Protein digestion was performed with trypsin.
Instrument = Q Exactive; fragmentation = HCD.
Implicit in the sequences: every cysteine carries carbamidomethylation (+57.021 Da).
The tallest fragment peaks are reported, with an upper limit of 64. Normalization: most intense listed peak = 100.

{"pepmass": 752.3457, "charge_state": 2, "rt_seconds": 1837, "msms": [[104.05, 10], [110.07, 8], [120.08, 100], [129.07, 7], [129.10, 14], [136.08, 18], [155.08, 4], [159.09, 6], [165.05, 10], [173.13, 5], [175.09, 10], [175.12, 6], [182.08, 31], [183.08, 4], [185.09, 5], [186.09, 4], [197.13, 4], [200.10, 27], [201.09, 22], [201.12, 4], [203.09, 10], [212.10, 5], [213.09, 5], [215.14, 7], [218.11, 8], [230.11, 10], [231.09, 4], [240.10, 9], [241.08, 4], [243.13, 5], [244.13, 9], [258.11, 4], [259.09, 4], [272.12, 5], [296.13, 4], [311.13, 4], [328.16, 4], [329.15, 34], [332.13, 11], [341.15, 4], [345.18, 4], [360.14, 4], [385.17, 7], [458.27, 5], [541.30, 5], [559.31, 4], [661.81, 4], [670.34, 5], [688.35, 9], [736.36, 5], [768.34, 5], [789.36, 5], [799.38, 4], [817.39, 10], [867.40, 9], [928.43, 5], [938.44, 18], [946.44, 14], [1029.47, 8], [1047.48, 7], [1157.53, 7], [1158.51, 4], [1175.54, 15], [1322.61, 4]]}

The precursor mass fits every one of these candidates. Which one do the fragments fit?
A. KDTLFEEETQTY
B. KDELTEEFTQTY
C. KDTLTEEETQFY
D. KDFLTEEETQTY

KDTLTEEETQFY, listed as C.

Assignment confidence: almost certain
Fragment matches: imm. F = 120.08, imm. Y = 136.08, y1 = 182.08, int TL-H2O = 197.13, int TQ-H2O = 212.10, int TL = 215.14, int TQ = 230.11, int EE-H2O = 241.08, b2 = 244.13, int EE = 259.09, y2 = 329.15, b3 = 345.18, int TEE = 360.14, b4 = 458.27, b5-H2O = 541.30, b5 = 559.31, b11++ = 661.81, b6-H2O = 670.34, b6 = 688.35, b7-H2O = 799.38, b7 = 817.39, b8-H2O = 928.43, b8 = 946.44, b9-H2O = 1029.47, b9 = 1047.48, b10-H2O = 1157.53, b10-NH3 = 1158.51, b10 = 1175.54, b11 = 1322.61